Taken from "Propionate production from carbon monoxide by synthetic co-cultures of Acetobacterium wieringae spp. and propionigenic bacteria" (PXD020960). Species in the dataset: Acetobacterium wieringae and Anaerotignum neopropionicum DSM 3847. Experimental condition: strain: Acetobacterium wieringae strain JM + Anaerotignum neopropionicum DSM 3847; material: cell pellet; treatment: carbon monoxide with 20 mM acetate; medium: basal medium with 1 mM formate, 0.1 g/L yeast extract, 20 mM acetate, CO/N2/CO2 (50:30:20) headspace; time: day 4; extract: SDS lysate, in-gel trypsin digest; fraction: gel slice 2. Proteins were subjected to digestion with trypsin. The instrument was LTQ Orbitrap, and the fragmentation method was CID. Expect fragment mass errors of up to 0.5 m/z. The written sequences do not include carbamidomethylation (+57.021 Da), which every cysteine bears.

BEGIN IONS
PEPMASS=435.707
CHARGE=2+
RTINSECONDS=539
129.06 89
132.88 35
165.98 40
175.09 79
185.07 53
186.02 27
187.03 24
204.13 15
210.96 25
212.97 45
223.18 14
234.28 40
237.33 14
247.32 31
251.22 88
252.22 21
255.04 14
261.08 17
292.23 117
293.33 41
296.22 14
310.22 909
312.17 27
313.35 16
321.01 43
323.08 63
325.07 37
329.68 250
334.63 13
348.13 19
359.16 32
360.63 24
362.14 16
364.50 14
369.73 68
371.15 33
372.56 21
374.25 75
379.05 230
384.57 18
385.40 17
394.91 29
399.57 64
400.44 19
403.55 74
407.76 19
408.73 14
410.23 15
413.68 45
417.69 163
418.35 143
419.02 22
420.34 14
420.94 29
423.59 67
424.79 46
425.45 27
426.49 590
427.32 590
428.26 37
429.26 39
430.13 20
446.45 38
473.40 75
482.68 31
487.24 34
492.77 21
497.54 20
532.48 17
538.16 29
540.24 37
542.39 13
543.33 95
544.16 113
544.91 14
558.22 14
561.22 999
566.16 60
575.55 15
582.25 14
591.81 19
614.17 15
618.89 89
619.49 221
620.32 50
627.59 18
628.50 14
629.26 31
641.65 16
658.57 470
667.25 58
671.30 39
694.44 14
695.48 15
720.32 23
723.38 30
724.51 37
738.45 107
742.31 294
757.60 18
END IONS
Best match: KAMDDYK, almost certain
Modifications: none
Matched intensity: 41%
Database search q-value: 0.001
Fragment matches: 129.06 y1-H2O | 292.23 y2-H2O | 310.22 y2 | 426.49 parent-H2O++ | 429.26 b4-NH3 | 540.24 y4 | 543.33 b5-H2O | 544.16 b5-NH3 | 561.22 b5 | 671.30 y5 | 742.31 y6